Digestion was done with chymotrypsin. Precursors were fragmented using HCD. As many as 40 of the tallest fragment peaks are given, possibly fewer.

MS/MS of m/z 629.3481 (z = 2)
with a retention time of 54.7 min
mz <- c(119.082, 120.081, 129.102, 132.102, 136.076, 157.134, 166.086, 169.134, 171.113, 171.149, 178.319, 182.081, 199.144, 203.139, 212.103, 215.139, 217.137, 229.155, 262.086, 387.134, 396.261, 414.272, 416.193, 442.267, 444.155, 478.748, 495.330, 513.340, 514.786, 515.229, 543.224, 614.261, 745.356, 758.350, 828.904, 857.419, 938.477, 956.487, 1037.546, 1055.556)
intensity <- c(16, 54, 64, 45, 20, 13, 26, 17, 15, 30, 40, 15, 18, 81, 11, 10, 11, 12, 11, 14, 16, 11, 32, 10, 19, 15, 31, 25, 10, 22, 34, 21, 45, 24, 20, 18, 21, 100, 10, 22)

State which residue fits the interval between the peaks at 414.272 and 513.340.
A gap of 99.068 fits valine (V), residue mass 99.068.

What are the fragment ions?
y1 +L: 132.10
y2 +A: 203.14
y8: 745.36
b2 +VV: 199.14
b4 +KS: 414.27
b5 +V: 513.34
b10: 956.49
b10^2: 478.75
b11 +V: 1055.56
b4-H2O: 396.26
b5-H2O: 495.33
b10-H2O: 938.48
b11-H2O: 1037.55
a2: 171.15
int. VA: 171.11
int. PGCE: 387.13
int. PGCEG: 444.16
int. PGCEGV: 543.22

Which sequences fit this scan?
VVKSVPGCEGVAL
Assignment confidence: 0.99

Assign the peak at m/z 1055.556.
m/z 1055.556 is assigned as b11, that is, the first 11 residues (VVKSVPGCEGV), charge 1+.

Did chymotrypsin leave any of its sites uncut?
Zero.